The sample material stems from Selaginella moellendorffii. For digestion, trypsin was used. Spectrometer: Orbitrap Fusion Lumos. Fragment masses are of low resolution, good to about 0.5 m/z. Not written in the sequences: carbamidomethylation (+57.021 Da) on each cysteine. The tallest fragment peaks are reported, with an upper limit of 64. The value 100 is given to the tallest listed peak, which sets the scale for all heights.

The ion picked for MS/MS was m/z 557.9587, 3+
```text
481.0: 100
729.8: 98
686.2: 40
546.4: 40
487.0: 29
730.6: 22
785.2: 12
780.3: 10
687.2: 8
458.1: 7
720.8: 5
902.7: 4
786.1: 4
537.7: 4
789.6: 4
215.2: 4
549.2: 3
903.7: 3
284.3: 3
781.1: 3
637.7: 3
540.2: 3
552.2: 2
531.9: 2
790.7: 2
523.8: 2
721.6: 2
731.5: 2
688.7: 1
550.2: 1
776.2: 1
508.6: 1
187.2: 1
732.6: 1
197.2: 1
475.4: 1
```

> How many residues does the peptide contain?
Number of residues: 14.

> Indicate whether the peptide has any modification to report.
No reportable modification.

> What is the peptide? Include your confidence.
LTSPSSNIFHIWNR
Estimated confidence: 0.99

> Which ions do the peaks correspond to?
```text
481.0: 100 ?
729.8: 98 y12++
686.2: 40 y11++
546.4: 40 ?
487.0: 29 y12+++
730.6: 22 ?
785.2: 12 ?
780.3: 10 y13++
687.2: 8 ?
458.1: 7 ?
720.8: 5 ?
902.7: 4 ?
786.1: 4 ?
537.7: 4 ?
789.6: 4 ?
215.2: 4 b2
549.2: 3 ?
903.7: 3 ?
284.3: 3 b3-H2O
781.1: 3 ?
637.7: 3 y10++
540.2: 3 ?
552.2: 2 ?
531.9: 2 ?
790.7: 2 ?
523.8: 2 ?
721.6: 2 ?
731.5: 2 ?
688.7: 1 ?
550.2: 1 ?
776.2: 1 ?
508.6: 1 ?
187.2: 1 ?
732.6: 1 ?
197.2: 1 ?
475.4: 1 ?
```